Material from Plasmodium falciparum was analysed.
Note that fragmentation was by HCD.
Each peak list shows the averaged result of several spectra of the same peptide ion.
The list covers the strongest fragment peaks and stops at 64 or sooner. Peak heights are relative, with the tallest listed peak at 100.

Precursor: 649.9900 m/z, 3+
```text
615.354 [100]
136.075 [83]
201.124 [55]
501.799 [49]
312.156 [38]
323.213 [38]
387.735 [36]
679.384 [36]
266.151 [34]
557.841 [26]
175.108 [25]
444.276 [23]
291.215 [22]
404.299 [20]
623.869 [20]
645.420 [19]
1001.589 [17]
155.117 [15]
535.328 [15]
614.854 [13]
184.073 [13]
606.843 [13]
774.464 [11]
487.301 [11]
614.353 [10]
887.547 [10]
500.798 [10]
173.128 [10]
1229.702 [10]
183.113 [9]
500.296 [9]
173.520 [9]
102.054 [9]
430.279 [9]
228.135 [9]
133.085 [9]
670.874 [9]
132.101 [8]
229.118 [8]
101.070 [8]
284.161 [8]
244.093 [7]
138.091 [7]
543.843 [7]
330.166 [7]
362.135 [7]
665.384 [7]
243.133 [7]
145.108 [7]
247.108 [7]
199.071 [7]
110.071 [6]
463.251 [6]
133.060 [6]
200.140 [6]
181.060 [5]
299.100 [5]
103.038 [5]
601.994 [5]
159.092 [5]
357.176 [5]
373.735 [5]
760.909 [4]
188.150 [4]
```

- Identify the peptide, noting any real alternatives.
  (+144.10)-LK(+144.10)DELNLDQYES(+79.97)I
Est. probability: 0.98

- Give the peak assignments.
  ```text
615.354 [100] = b(8)^2
136.075 [83] = imm Y
201.124 [55] = y(2)-98
501.799 [49] = unknown
312.156 [38] = unknown
323.213 [38] = b(3)^2
387.735 [36] = b(4)^2
679.384 [36] = b(9)^2
266.151 [34] = unknown
557.841 [26] = b(7)^2
175.108 [25] = unknown
444.276 [23] = b(5)^2
291.215 [22] = unknown
404.299 [20] = unknown
623.869 [20] = unknown
645.420 [19] = b(3)
1001.589 [17] = b(6)
155.117 [15] = unknown
535.328 [15] = unknown
614.854 [13] = unknown
184.073 [13] = unknown
606.843 [13] = b(8)-17^2
774.464 [11] = b(4)
487.301 [11] = unknown
614.353 [10] = unknown
887.547 [10] = b(5)
500.798 [10] = unknown
173.128 [10] = unknown
1229.702 [10] = b(8)
183.113 [9] = unknown
500.296 [9] = unknown
173.520 [9] = unknown
102.054 [9] = imm E
430.279 [9] = unknown
228.135 [9] = internal-LN
133.085 [9] = unknown
670.874 [9] = b(9)-17^2
132.101 [8] = y(1)
229.118 [8] = internal-LD
101.070 [8] = imm Q
284.161 [8] = unknown
244.093 [7] = internal-DQ
138.091 [7] = unknown
543.843 [7] = unknown
330.166 [7] = y(3)-98
362.135 [7] = unknown
665.384 [7] = unknown
243.133 [7] = internal-EL
145.108 [7] = tag ion
247.108 [7] = unknown
199.071 [7] = unknown
110.071 [6] = unknown
463.251 [6] = unknown
133.060 [6] = unknown
200.140 [6] = internal-LN-28
181.060 [5] = unknown
299.100 [5] = y(2)
103.038 [5] = unknown
601.994 [5] = unknown
159.092 [5] = unknown
357.176 [5] = internal-ELN
373.735 [5] = unknown
760.909 [4] = b(10)^2
188.150 [4] = unknown
```

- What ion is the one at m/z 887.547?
  Ion: b(5). m/z: 887.547. Corresponds to the first 5 residues (LKDEL), charge 1+.

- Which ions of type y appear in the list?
  y1 and y2.

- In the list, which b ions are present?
  b3, b4, b5, b6, b7, b8, b9 and b10.